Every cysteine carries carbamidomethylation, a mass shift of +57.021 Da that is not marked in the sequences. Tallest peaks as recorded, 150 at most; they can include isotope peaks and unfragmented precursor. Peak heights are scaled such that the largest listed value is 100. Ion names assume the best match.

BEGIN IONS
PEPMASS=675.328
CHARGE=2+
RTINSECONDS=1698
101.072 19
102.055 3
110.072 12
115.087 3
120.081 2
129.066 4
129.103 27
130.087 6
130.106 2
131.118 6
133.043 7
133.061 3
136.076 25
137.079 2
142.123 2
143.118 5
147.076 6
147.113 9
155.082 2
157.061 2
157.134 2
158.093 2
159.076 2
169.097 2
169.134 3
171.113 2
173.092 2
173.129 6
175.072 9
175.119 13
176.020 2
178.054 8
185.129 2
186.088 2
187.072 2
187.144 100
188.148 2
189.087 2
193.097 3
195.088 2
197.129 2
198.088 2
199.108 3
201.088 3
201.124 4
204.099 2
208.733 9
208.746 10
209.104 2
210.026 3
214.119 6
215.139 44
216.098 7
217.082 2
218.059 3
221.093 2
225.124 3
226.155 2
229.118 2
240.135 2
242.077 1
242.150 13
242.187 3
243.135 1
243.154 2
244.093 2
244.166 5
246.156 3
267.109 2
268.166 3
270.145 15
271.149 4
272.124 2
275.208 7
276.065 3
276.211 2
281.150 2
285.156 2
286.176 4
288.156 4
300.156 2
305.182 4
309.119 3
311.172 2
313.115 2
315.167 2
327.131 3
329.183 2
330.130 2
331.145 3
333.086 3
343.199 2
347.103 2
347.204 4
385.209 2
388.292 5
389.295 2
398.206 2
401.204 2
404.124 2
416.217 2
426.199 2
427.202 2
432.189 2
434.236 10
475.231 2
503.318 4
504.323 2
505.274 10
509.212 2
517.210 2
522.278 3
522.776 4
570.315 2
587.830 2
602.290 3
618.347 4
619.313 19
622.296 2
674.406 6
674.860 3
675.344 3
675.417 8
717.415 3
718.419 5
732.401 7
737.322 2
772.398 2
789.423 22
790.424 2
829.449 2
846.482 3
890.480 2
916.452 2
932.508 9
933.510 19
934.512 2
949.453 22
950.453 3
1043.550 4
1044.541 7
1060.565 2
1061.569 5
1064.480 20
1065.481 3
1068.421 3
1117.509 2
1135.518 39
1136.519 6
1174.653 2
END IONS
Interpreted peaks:
175.12 y1
246.16 y2
347.20 y3
434.24 y4
505.27 y5
619.31 y6
732.40 y7
789.42 y8
949.45 y9
475.23 y9 2+
1064.48 y10
1135.52 y11
215.14 b2
286.18 b3
401.20 b4
158.09 y1-NH3
602.29 y6-NH3
772.40 y8-NH3
1117.51 y11-H2O
197.13 b2-H2O
268.17 b3-H2O
187.14 a2
143.12 int(GL-CO)
155.08 int(TA-H2O)
157.13 int(LA-CO)
159.08 int(AS)
171.11 int(GL)
173.09 int(TA)
185.13 int(LA)
186.09 int(NA)
187.07 int(AD)
189.09 int(ST)
218.06 int(CG)
276.07 int(DC)
285.16 int(GLN)
300.16 int(LAD)
331.15 int(CGL)
333.09 int(DCG)
347.10 int(ADC)
404.12 int(ADCG)
133.04 imm. C(cam)
188.15 a2 iso1
790.42 y8 iso1
950.45 y9 iso1
1065.48 y10 iso1
1136.52 y11 iso1
Likeliest peptide: TLADCGLNASTAR
Reliability: almost certain, 99%
Mods: only the fixed ones
Molecular formula: C53H92N18O21S
Theoretical neutral mass: 1348.6405 Da
Explained intensity: 47%
Bond coverage: 11 of 12
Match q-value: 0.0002
From protein: Ubiquitin-like domain-containing protein (BOX15_Mlig009225g1, A0A267H4B7)
Location: 57-69
Order not fixed by the main ion series: T1-L2
Likely also present: SSLQSQVDDLKK (2+), giving y1 147.11, b2 175.07, y2 275.21, b3 288.16, y3 388.29, b4 416.22, y4 503.32, y5 618.35, y6 717.42, y8 932.51, y9 1060.57

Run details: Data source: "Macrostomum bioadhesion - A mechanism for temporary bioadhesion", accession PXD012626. Taxon: Macrostomum lignano. Proteins were subjected to digestion with trypsin. Which instrument and fragmentation? Q Exactive and HCD.